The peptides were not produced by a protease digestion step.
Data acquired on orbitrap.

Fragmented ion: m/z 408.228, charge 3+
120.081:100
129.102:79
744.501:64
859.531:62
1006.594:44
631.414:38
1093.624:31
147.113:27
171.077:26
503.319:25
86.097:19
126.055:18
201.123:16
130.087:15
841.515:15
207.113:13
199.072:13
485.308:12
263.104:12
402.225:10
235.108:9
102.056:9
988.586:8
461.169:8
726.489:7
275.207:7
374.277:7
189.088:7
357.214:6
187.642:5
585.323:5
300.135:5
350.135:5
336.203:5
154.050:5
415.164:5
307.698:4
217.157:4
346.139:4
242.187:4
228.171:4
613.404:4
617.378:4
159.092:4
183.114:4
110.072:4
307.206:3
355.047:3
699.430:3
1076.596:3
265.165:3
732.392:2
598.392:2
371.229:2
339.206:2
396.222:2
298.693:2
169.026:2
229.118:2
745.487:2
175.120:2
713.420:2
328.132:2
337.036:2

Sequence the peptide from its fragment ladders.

Converting the precursor at m/z 408.228 (3+) to neutral mass gives 1221.662 Da.

Reading the y ions from the C-terminus, with water plus a proton (19.018) as the start:
y1 147.113: +128.095 = K
y2 275.207: +128.094 = K
y3 374.277: +99.070 = V
y4 503.319: +129.042 = E
y5 631.414: +128.095 = K
y6 744.501: +113.087 = L/I
y7 859.531: +115.030 = D
y8 1006.594: +147.063 = F
y9 1093.624: +87.030 = S
MH+ exceeds the last y ion by 129.05, corresponding to E

ESFDIKEVKK matches; calculated mass 1221.661 Da. Telling L from I takes more than these masses.

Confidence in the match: secure
Labelled peaks:
86.097: imm(L/I)
102.056: a1+
120.081: imm(F)
129.102: y1-H2O+
130.087: y1-NH3+
147.113: y1+
187.642: y3++
189.088: a2+
199.072: b2-H2O+
201.123: internal-DI-CO
207.113: internal-SF-CO
228.171: internal-VK
229.118: internal-DI
235.108: internal-SF
242.187: internal-IK
263.104: internal-FD
275.207: y2+
307.206: y5-H2O++
307.698: y5-NH3++
336.203: y8+++
346.139: b3-H2O+
350.135: internal-SFD
357.214: internal-DIK
371.229: internal-IKE
374.277: y3+
402.225: parent-H2O+++
461.169: b4-H2O+
485.308: y4-H2O+
503.319: y4+
613.404: y5-H2O+
631.414: y5+
726.489: y6-H2O+
744.501: y6+
841.515: y7-H2O+
859.531: y7+
988.586: y8-H2O+
1006.594: y8+
1076.596: y9-NH3+
1093.624: y9+